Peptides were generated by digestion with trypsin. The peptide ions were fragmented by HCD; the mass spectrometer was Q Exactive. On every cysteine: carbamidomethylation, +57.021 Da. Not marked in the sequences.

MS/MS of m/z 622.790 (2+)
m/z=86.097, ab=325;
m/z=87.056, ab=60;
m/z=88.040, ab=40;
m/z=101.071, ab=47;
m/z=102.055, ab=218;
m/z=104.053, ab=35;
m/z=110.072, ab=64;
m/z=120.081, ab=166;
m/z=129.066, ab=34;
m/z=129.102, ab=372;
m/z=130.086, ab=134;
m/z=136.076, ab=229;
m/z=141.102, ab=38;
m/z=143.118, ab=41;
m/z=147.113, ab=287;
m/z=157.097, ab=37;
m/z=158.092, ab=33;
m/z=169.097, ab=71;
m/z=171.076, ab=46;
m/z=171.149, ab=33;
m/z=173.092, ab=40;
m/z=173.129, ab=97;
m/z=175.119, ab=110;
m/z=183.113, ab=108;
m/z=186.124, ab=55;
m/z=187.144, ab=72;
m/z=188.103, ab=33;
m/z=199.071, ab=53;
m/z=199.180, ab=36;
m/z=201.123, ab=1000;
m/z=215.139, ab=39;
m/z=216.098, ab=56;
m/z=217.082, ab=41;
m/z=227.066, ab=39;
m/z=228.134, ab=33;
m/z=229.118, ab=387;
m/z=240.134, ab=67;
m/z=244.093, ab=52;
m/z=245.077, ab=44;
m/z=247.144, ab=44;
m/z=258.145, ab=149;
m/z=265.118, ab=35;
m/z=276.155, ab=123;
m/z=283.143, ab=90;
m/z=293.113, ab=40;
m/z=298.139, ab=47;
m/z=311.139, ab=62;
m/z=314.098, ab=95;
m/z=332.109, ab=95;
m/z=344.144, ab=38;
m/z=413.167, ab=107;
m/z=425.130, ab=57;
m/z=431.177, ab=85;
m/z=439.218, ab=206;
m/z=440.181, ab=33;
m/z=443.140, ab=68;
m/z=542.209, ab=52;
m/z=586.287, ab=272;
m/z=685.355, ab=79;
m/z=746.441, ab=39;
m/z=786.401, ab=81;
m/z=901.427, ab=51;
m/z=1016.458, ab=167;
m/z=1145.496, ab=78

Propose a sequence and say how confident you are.
VEDDTVFYEK
Certainty: secure

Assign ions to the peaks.
y(1) +K = 147.113, y(2) +E = 276.155, y(3) +Y = 439.218, y(4) +F = 586.287, y(5) +V = 685.355, y(6) +T = 786.401, y(7) +D = 901.427, y(8) +D = 1016.458, y(9) +E = 1145.496, b(2) +VE = 229.118, b(3) +D = 344.144, y(1)-H2O = 129.102, y(1)-NH3 = 130.086, y(2)-H2O = 258.145, b(5)-H2O = 542.209, a(2) = 201.123, int. DT-H2O = 199.071, int. DT = 217.082, int. ED-H2O = 227.066, int. ED = 245.077, int. VF = 247.144, int. YE-CO = 265.118, int. FY-CO = 283.143, int. YE = 293.113, int. FY = 311.139, int. DDT-H2O = 314.098, int. DDT = 332.109, int. DDTV = 431.177, int. FYE = 440.181, imm(D) = 88.040, imm(E) = 102.055, imm(F) = 120.081, imm(Y) = 136.076

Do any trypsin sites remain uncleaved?
No missed cleavages.

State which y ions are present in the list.
y1, y2, y3, y4, y5, y6, y7, y8 and y9.

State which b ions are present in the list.
b2 and b3.